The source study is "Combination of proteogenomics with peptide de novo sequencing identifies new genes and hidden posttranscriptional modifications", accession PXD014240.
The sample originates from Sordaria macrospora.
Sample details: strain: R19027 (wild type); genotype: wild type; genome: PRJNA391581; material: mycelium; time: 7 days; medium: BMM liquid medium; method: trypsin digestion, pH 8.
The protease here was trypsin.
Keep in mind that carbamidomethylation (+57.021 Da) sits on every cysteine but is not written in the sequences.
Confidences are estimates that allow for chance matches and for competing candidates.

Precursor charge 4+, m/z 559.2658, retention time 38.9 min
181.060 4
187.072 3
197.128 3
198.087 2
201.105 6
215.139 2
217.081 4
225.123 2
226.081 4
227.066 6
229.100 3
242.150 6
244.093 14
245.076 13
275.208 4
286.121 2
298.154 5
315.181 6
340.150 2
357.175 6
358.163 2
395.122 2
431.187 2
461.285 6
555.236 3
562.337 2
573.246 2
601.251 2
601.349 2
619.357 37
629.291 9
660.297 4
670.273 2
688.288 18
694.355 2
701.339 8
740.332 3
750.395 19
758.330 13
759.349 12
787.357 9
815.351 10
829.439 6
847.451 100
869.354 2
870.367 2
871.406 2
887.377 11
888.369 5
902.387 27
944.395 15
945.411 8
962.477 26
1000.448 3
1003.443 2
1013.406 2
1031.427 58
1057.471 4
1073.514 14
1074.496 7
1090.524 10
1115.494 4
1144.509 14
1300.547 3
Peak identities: 847.451 y(7) | 1031.427 b(9) | 619.357 y(5) | 902.387 b(8) | 962.477 y(8) | 750.395 y(6) | 688.288 b(6) | 1073.514 y(9)-NH3 | 1144.509 b(10) | 244.093 internal QD | 245.076 internal DE | 887.377 b(16)++ | 1090.524 y(9) | 787.357 b(7) | 701.339 internal PMGTWK | 461.285 y(3) | 315.181 internal WK | 227.066 internal DE-H2O | 829.439 y(7)-H2O | 201.105 internal PM-CO | 357.175 internal IQD | 242.150 internal IQ | 275.208 y(2) | 660.297 a(6) | 217.081 internal DE-CO | 187.072 internal GE | 229.100 internal PM | 573.246 internal PMGTW | 670.273 b(6)-H2O | 1013.406 b(9)-H2O | 601.349 y(5)-H2O | 562.337 y(4) | 340.150 internal DEI-H2O | 286.121 internal PMG | 358.163 internal DEI
Peptide matches:
#1 SGEEREVDEIQDPMGTWKK, probability 99%
Share of listed intensity explained: 77% | Bonds covered: 12 of 18 | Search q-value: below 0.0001 | Protein's organism: Sordaria macrospora | Precursor neutral mass: 2233.034 Da | Order not shown by the fragments: S1-E6